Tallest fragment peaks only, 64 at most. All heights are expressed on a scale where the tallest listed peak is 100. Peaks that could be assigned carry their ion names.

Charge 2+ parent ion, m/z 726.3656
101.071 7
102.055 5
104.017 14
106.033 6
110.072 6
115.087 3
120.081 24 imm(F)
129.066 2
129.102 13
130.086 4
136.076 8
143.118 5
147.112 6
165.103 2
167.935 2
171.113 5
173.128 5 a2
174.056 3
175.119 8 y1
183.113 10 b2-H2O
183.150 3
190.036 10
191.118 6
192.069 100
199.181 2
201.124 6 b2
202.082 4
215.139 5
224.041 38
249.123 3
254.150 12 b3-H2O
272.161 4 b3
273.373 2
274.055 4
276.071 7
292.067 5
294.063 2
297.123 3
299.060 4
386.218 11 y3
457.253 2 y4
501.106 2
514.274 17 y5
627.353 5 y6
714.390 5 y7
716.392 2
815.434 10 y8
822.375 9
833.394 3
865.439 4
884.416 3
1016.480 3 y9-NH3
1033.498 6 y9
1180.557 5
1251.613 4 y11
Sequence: LSAFW[Dioxidation]TSLGAPNR
ID confidence: good
Modifications: dioxidation on W5
Calculated mass: 1450.7205 Da
Mass error: -2.6 ppm
Backbone bonds with an ion: 10 of 12
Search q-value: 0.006
Protein: Probable NADH-dependent butanol dehydrogenase 1 (yugJ, O05239)
Protein's organism: Bacillus subtilis
Measured neutral mass: 1450.717 Da
Order not fixed by the main ion series: L1-S2, P11-N12

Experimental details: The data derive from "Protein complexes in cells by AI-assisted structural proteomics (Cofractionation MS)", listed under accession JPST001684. The material is from Bacillus subtilis subsp. subtilis str. 168. Experimental condition: strain: 168. The protease here was trypsin. Instrument of acquisition: Q Exactive.